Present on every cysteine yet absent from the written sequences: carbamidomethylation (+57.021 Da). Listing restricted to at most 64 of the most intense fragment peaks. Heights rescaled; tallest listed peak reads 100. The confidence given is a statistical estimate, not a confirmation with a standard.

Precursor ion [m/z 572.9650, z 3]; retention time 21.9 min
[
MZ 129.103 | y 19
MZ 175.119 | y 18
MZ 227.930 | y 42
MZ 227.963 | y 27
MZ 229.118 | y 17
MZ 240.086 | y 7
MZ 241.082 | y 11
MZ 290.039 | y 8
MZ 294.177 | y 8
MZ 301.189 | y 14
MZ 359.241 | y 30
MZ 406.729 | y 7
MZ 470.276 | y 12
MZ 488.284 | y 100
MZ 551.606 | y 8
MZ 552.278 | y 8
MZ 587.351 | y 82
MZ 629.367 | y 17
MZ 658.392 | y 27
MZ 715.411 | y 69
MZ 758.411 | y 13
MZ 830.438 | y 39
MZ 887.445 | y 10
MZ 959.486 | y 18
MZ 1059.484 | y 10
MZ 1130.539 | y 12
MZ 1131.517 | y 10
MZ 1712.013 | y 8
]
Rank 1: KGKSEVEEN[Deamidated]GAVEIAR (almost certain)
Molecular formula: C71H121N21O28
Theoretical neutral mass: 1715.8690 Da
Error: +2.4 ppm
Cleavages seen: 9 of 15
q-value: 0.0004
From protein: cAMP-dependent protein kinase type II-beta regulatory subunit (Prkar2b, P31324)
Protein positions: 326-341
Measured neutral mass: 1715.873 Da
Residues whose order the peaks leave open: K1-V6, I14-A15
Identified fragments: 175.119 is y1, 359.241 is y3, 488.284 is y4, 587.351 is y5, 294.177 is y5 2+, 658.392 is y6, 715.411 is y7, 830.438 is y8, 959.486 is y9, 629.367 is b6, 758.411 is b7, 887.445 is b8, 1059.484 is b10, 1130.539 is b11, 470.276 is y4-H2O, 229.118 is int EV

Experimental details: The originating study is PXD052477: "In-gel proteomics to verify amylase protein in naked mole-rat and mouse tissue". Organisms in this study: Mus musculus and Heterocephalus glaber. The sample: extract: in-gel tryptic digest. Proteolysis was carried out with trypsin. Instrument: Orbitrap Exploris 480 (fragmentation by HCD).